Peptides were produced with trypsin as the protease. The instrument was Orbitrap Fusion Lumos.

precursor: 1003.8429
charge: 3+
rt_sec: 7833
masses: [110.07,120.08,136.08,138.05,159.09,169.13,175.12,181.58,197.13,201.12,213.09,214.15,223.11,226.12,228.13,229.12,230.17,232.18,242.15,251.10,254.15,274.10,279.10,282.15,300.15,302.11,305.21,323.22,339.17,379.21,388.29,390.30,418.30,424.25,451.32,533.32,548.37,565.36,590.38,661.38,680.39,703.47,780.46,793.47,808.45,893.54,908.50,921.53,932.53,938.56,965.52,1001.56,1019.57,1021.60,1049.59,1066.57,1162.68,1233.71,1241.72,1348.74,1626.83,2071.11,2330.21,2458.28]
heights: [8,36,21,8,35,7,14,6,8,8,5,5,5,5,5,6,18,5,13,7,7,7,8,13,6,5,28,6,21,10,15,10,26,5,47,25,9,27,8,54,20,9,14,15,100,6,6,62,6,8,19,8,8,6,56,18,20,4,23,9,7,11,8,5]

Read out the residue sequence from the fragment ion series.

Precursor m/z = 1003.8429, charge = 3+, neutral mass = 3008.507 Da.

y ladder, starting at 19.018 for water plus a proton, read from the C-terminus:
y1 451.32: +432.30 = K(+304.21)
y2 565.36: +114.04 = N
y3 680.39: +115.03 = D
y4 793.47: +113.08 = L/I
y5 908.50: +115.03 = D
y6 965.52: +57.02 = G
y7 1066.57: +101.05 = T
What is left from the last y ion to MH+: 1942.94 = a stretch that the mass alone does not identify

Here is the b series, read from the N-terminus and starting from a proton (1.007):
b1 418.30: +417.29 = L/I with the terminal +304.21
b2 533.32: +115.02 = D
b3 661.38: +128.06 = Q
b4 808.45: +147.07 = F
b5 921.53: +113.08 = L/I
b6 1049.59: +128.06 = Q
b7 1162.68: +113.09 = L/I
b8 1233.71: +71.03 = A
b9 1348.74: +115.03 = D
b11 1626.83: +278.09 = tentatively D + Y, or F + M, or M + M(+15.99), order unknown

b 1626.83 plus y 1066.57 differs from the neutral mass plus two protons by 317.12 = tentatively M + W, order unknown

These singly charged ions give only part of the sequence: [TMTpro]-LDQFLQLAD{278.09}{317.12}TGDLDNK[TMTpro]. I and L are not distinguished.

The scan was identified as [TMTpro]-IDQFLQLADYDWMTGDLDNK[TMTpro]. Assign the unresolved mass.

Gap 278.09 -> YD (278.090)
Gap 317.12 -> WM (317.120)
Its calculated mass is 3008.509 Da, and the precursor gives 3008.507.

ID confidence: 0.99
Peak identities:
120.08 Imm-F
136.08 Imm-Y
159.09 Imm-W
201.12 internal-DL-CO
214.15 internal-LQ-CO
229.12 internal-DL
242.15 internal-LQ
251.10 internal-DY-CO
274.10 internal-TGD
279.10 internal-DY
300.15 internal-LAD
302.11 internal-DW
305.21 cleaved tag
390.30 a1
418.30 b1
451.32 y1
533.32 b2
565.36 y2
661.38 b3
680.39 y3
780.46 a4
793.47 y4
808.45 b4
893.54 a5
908.50 y5
921.53 b5
965.52 y6
1021.60 a6
1049.59 b6
1066.57 y7
1162.68 b7
1233.71 b8
1348.74 b9
1626.83 b11